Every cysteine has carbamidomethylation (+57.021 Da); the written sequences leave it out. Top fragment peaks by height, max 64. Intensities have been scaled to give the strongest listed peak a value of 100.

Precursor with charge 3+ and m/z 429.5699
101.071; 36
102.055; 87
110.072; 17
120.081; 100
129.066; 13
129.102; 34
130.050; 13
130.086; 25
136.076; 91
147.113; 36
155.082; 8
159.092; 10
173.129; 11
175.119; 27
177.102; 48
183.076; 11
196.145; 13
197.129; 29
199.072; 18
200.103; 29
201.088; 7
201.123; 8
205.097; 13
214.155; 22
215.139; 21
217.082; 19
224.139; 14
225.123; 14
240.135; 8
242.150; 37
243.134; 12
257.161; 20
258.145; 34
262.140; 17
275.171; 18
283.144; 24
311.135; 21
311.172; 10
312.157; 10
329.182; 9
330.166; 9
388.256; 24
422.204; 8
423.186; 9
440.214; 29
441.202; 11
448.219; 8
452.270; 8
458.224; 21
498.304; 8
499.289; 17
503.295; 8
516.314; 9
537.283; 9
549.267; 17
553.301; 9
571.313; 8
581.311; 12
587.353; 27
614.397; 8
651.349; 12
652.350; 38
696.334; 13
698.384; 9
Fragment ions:
147.113 y1+
275.171 y2+
388.256 y3+
516.314 y4+
587.353 y5+
242.150 b2+
329.182 b3+
458.224 b4+
571.313 b5+
129.102 y1-H2O+
130.086 y1-NH3+
257.161 y2-H2O+
258.145 y2-NH3+
498.304 y4-H2O+
499.289 y4-NH3+
698.384 y6-H2O+
224.139 b2-H2O+
225.123 b2-NH3+
311.172 b3-H2O+
312.157 b3-NH3+
440.214 b4-H2O+
441.202 b4-NH3+
553.301 b5-H2O+
101.071 a1+
214.155 a2+
330.166 internal LSE
102.055 imm(E)
Best candidate: QLSELEAQIQK
Confidence in the match: 99%
Competing matches: none
Mods: none | Formula: C55H95N15O20 | Monoisotopic mass: 1285.6878 Da | Precursor error: +0.1 ppm | Share of listed intensity explained: 44% | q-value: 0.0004 | Residues the ladder does not order: Q1-L2

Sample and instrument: The enzyme used for digestion was trypsin. Fragmentation technique: HCD.